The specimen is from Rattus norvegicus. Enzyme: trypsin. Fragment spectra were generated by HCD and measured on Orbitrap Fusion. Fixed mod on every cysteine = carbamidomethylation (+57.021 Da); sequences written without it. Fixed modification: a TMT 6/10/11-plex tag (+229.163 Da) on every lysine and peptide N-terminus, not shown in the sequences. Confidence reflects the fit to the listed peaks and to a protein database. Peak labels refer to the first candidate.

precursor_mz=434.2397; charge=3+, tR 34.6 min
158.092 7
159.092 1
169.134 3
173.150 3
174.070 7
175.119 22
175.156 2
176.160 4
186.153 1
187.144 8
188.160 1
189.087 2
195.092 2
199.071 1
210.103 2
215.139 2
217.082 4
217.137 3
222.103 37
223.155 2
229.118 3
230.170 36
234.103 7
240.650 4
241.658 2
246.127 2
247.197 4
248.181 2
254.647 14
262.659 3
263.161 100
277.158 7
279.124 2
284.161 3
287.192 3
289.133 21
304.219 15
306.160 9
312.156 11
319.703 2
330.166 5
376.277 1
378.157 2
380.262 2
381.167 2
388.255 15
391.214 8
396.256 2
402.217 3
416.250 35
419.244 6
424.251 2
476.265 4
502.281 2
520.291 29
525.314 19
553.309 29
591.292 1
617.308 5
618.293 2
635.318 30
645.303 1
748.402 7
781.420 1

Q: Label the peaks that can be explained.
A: 158.092 [y1-NH3] | 159.092 [imm W] | 175.119 [y1] | 187.144 [int TI-CO] | 189.087 [int DT-CO] | 199.071 [int DT-H2O] | 215.139 [int TI] | 217.082 [int DT] | 229.118 [int ID] | 230.170 [whole tag] | 277.158 [b2++] | 289.133 [y2-NH3] | 306.160 [y2] | 312.156 [int IDT-H2O] | 330.166 [int IDT] | 388.255 [a1] | 391.214 [b4++] | 402.217 [y3-NH3] | 416.250 [b1] | 419.244 [y3] | 502.281 [y4-H2O] | 520.291 [y4] | 525.314 [a2] | 553.309 [b2] | 617.308 [y5-H2O] | 618.293 [y5-NH3] | 635.318 [y5] | 748.402 [y6] | 781.420 [b4]

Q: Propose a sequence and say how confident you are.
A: WHIDTIMR (99%)

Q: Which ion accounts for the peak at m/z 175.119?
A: Identity of m/z 175.119: y1 - the last residue (R), charge 1+.

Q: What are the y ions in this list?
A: y1, y2, y3, y4, y5 and y6.